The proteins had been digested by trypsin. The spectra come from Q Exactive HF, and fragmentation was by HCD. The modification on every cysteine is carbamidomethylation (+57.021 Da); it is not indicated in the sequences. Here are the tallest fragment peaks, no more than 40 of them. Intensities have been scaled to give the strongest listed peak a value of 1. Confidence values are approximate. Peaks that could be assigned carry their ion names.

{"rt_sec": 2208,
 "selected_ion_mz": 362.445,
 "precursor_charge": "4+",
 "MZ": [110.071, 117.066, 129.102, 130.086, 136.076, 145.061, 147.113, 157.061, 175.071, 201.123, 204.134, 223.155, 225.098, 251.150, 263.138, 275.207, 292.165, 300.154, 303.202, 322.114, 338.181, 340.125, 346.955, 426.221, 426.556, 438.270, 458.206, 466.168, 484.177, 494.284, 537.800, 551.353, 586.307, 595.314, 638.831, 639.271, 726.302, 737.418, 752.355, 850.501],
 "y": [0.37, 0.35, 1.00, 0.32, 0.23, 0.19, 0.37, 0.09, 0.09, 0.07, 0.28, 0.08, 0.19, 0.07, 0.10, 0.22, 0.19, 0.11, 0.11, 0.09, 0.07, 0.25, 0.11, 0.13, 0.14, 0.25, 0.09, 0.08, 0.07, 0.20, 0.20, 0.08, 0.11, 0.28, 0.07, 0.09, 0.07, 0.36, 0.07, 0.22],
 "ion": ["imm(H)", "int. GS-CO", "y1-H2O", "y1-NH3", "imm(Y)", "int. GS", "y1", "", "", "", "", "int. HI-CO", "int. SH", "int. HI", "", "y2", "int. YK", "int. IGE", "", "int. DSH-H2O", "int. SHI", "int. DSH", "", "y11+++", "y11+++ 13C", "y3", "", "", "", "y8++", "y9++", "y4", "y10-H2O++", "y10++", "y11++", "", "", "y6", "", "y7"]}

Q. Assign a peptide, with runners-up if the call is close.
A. IGSDSHIGEIYKK (99%)

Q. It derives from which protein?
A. Ferredoxin--nitrite reductase, chloroplastic (NIR1, Q39161, Arabidopsis thaliana), residues 543 to 555; it is shared, with other genes numbering 5.

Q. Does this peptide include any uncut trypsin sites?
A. The number of missed sites is 1: after K12.

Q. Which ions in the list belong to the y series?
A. y1, y2, y3, y4, y6, y7, y8, y9, y10 and y11.